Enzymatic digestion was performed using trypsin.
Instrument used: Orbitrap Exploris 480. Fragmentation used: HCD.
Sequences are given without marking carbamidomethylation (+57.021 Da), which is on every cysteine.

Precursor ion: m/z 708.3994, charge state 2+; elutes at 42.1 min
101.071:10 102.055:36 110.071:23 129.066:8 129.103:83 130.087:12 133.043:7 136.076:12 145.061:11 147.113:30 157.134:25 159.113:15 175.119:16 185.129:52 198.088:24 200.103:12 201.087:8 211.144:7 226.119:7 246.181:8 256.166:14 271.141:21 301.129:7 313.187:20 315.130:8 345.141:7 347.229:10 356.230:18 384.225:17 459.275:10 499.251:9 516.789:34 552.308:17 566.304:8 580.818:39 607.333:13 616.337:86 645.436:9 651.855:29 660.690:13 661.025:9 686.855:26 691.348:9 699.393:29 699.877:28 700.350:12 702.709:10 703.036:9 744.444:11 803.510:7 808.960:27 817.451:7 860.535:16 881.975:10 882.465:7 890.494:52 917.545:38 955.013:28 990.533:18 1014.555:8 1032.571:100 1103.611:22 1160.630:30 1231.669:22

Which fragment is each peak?
1032.571 is y11, 616.337 is y14++, 129.103 is y1-H2O, 185.129 is b2, 580.818 is y13++, 917.545 is y10, 516.789 is y11++, 147.113 is y1, 1160.630 is y13, 651.855 is y15++, 699.393 is prec-H2O++, 157.134 is a2, 1231.669 is y14, 1103.611 is y12, 271.141 is internal-AAGA, 313.187 is b4, 356.230 is a5, 552.308 is y12++, 384.225 is b5, 256.166 is b3, 607.333 is y14-H2O++, 130.087 is y1-NH3, 200.103 is internal-AAG, 145.061 is internal-GS, 459.275 is y10++, 101.071 is internal-AG-CO, 347.229 is y3, 499.251 is b6, 645.436 is y6, 315.130 is internal-AGAN[+0.9840], 129.066 is internal-AG, 1014.555 is y11-H2O, 246.181 is y2

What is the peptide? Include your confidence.
1) LAAGAN[+0.9840]GGSAGKLTVK	very high

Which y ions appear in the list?
y1, y2, y3, y6, y10, y11, y12, y13, y14 and y15.